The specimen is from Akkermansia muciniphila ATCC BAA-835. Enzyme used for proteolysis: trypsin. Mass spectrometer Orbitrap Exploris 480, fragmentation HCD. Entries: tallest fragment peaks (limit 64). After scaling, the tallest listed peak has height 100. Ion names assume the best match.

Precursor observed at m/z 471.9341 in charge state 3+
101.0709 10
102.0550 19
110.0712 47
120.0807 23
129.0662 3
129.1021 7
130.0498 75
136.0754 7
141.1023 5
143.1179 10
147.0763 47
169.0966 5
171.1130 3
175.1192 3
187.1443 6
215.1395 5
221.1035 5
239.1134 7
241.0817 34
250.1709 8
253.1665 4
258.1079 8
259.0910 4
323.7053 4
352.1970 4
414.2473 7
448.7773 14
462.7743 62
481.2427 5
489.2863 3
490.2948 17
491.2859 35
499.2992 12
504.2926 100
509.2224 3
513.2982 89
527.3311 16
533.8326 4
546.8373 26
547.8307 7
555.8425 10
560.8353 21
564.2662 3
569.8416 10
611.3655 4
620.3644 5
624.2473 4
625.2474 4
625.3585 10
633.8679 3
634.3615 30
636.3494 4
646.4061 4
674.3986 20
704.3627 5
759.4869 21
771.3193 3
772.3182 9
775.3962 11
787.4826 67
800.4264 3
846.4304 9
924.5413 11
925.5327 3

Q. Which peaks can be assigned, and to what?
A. immonium Q 101.0709, immonium E 102.0550, immonium H 110.0712, immonium F 120.0807, y1-H2O 129.0662, y1-NH3 130.0498, internal GL-CO 143.1179, y1 147.0763, internal GL 171.1130, internal TI-CO 187.1443, internal TI 215.1395, internal HT-H2O 221.1035, internal HT 239.1134, b2-NH3 253.1665, y2-H2O 258.1079, y2-NH3 259.0910, internal IHT 352.1970, b4 414.2473, b8++ 462.7743, internal HTIE 481.2427, b9-H2O++ 504.2926, b9++ 513.2982, b5 527.3311, b10-H2O++ 560.8353, b10++ 569.8416, b11-H2O++ 625.3585, b11++ 634.3615, a6 646.4061, b6 674.3986, a7 759.4869, b7 787.4826, b8 924.5413

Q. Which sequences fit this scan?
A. {"LRSGLFIHTIEQ": "very strong"}

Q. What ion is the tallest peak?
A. The m/z 504.2926 peak is b9-H2O++, meaning the first 9 residues (LRSGLFIHT), charge 2+ after loss of water.